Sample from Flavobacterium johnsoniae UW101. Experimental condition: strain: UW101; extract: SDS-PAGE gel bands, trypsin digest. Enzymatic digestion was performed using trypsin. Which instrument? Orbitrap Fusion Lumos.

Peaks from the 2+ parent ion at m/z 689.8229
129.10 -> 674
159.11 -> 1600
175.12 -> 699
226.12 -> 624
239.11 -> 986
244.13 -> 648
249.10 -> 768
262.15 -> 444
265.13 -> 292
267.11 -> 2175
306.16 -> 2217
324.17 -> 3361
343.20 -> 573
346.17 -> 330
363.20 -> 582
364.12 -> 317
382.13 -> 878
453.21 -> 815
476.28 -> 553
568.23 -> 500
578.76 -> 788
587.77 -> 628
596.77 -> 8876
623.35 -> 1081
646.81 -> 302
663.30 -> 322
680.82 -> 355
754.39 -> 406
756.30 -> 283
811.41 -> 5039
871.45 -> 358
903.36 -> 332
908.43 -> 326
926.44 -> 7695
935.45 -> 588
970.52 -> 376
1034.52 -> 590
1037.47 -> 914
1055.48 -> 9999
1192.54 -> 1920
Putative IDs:
- SVHEDGMFLTSR	99%
Molecular formula: C58H91N17O20S
Mass error: -2.5 ppm
Share of listed intensity explained: 90%
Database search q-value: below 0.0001
Species: Flavobacterium johnsoniae
Precursor neutral mass: 1377.631 Da
Stretches of unproven order: S1-V2
Explained peaks:
y9 1055.48
y10++ 596.77
y8 926.44
y7 811.41
b3 324.17
b3-H2O 306.16
int HE 267.11
y10 1192.54
a2 159.11
y5 623.35
int HE-CO 239.11
y9-H2O 1037.47
int HED 382.13
b4 453.21
int HE-H2O 249.10
y1 175.12
y10-H2O++ 587.77
y3 363.20
y4 476.28
b5 568.23
y2 262.15
y6 754.39
prec-H2O++ 680.82
b8 903.36
y3-NH3 346.17
y8-H2O 908.43
int HED-H2O 364.12
b7 756.30